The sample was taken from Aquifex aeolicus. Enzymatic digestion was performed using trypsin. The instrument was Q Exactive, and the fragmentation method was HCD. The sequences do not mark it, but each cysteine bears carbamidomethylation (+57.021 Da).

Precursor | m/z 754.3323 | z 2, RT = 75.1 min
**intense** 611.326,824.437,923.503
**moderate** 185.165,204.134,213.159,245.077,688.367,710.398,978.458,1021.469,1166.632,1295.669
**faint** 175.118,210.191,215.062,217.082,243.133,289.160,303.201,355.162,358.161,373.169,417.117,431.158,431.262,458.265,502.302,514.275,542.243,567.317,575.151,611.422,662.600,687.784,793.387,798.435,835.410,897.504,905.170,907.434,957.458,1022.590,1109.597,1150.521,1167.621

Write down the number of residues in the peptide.
The peptide is 14 residues long.

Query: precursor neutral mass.
Taking the proton mass 1.00728 off the m/z and then multiplying by 2 gives 1506.650 Da.

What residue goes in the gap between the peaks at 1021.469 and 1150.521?
Difference 129.052, in line with glutamate (E) (residue mass 129.043).

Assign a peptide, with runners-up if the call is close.
DELEGEM[Oxidation]GEAQVGK
Certainty: 0.99

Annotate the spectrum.
204.134 y2, 217.082 a2, 245.077 b2, 303.201 y3, 358.161 b3, 431.262 y4, 502.302 y5, 688.367 y7, 835.410 y8, 1021.469 y10, 1150.521 y11
Apparently also in the isolation window: IVEGSVVNVPPQGGR, 2+, precursor 754.41. Ions: 175.118 y1, 213.159 b2, 289.160 y3, 514.275 y5, 611.326 y6, 710.398 y7, 798.435 b8, 824.437 y8, 897.504 b9, 923.503 y9, 1166.632 y12, 1295.669 y13